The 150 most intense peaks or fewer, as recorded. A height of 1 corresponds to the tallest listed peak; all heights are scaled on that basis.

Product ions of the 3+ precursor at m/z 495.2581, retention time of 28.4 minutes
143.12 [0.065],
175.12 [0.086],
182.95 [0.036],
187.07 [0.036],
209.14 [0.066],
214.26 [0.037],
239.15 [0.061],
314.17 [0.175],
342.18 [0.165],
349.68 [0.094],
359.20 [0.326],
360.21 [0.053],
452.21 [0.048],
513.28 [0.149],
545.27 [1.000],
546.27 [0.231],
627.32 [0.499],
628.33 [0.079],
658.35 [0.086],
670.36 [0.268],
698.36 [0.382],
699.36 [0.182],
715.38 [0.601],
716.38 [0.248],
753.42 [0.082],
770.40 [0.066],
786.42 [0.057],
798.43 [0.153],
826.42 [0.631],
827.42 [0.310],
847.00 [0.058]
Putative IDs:
1. (cam)-VRAENAAGIGEPSR (favoured)
2. VRAE(cam)NAAGIGEPSR (outside chance)
Ion assignments under the best match: y1 = 175.12, y3 = 359.20, y5 = 545.27, y6 = 658.35, y7 = 715.38, y8 = 786.42, b4 = 513.28, b5 = 627.32, b5^2+ = 314.17, b6 = 698.36, b6^2+ = 349.68, b8 = 826.42, y3-NH3 = 342.18, a6 = 670.36, a8 = 798.43, GE internal = 187.07, y3 iso1 = 360.21, y5 iso1 = 546.27, b5 iso1 = 628.33, b6 iso1 = 699.36, y7 iso1 = 716.38, b8 iso1 = 827.42

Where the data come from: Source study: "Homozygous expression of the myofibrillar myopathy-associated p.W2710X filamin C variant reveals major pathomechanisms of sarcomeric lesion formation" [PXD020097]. Sampled organism(s): Mus musculus. Sample details: material: soleus muscle fiber sarcoplasm, laser-microdissected; extract: tryptic digest. Protease: trypsin. The measurements were made on Q Exactive.